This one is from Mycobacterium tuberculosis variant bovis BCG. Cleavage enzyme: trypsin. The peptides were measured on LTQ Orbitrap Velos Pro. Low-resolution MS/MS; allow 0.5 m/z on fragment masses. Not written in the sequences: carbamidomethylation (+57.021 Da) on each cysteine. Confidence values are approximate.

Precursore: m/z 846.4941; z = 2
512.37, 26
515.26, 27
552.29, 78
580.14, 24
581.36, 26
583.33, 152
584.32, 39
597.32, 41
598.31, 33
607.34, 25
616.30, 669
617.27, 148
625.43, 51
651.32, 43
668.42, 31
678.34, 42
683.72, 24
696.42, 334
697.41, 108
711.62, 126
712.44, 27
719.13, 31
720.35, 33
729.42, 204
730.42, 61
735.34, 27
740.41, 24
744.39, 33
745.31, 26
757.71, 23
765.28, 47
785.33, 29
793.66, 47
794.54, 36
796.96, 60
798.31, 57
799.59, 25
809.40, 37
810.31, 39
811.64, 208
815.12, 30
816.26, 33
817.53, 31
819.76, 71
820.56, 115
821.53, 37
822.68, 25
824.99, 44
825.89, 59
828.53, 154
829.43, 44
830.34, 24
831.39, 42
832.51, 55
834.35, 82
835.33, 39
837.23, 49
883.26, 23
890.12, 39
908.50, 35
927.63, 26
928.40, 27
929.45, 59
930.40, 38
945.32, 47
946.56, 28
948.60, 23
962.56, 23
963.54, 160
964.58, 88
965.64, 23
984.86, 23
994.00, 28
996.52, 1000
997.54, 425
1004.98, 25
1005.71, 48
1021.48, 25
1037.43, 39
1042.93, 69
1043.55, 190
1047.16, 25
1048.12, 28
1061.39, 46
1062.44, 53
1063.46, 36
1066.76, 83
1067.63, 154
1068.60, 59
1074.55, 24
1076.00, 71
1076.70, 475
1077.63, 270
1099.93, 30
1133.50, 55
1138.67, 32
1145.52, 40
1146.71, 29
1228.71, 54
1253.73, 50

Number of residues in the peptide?
17 residues in total.

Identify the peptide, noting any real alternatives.
1. VILLDAAPAVLPPM[+15.9949]GAK (prob. 99%)

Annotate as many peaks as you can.
b6-H2O (607.34); y6 (616.30); y6 M+1 (617.27); b6 (625.43); a7 (668.42); b7 (696.42); b7 M+1 (697.41); y7 (729.42); y7 M+1 (730.42); y8 (828.53); y8 M+1 (829.43); b10 (963.54); b10 M+1 (964.58); y10 (996.52); y10 M+1 (997.54); y11 (1067.63); y11 M+1 (1068.60); b11 (1076.70); b11 M+1 (1077.63); y12 (1138.67)